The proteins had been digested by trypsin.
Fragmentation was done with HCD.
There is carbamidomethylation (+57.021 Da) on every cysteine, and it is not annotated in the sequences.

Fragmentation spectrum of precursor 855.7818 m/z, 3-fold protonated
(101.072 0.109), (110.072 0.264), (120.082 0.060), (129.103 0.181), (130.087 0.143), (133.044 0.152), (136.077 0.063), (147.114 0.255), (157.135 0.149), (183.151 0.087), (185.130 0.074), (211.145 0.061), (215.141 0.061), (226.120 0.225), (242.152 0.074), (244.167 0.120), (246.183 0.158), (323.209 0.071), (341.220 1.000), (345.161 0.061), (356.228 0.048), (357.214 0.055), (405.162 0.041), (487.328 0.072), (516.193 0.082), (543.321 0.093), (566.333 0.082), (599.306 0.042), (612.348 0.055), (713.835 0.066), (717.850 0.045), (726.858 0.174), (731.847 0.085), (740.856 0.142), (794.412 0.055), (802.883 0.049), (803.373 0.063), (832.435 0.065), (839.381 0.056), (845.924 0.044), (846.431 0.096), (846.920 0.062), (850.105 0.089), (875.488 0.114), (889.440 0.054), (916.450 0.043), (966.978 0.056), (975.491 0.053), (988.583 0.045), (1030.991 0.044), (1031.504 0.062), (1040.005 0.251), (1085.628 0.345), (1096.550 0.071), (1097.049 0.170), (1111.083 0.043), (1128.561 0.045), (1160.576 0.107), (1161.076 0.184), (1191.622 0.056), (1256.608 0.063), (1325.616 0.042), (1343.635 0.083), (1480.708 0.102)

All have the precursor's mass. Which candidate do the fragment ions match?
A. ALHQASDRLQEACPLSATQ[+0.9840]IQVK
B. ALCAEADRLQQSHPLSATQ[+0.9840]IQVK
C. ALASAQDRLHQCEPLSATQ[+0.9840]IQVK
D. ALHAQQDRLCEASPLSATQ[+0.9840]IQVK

It's B: ALCAEADRLQQSHPLSATQ[+0.9840]IQVK. Number of matched b and y ions: 17 for A, 22 for B, 18 for C and 17 for D.

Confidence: 99%
Peak assignments:
ion	m/z
y1	147.11
y2	246.18
y4	487.33
y4(2+)	244.17
y8	875.49
y9	988.58
y10	1085.63
y10(2+)	543.32
y20(2+)	1111.08
b2	185.13
b3	345.16
b10	1128.56
b11	1256.61
b12	1343.64
b13	1480.71
b13(2+)	740.86
b15(2+)	845.92
b16(2+)	889.44
b18(2+)	975.49
b19(2+)	1040.01
b20(2+)	1096.55
b21(2+)	1160.58
y1-H2O	129.10
y1-NH3	130.09
y3-NH3	357.21
b13-H2O(2+)	731.85
b17-NH3(2+)	916.45
b18-NH3(2+)	966.98
b19-H2O(2+)	1030.99
b19-NH3(2+)	1031.50
a2	157.14
precursor-NH3(3+)	850.11
PL-CO internal	183.15
PL internal	211.15
LQ internal	242.15
IQV internal	341.22
PLSATQ[+0.9840] internal	599.31
imm(Q)	101.07
imm(H)	110.07
imm(C(cam))	133.04
b20(2+) 13C	1097.05
b21(2+) 13C	1161.08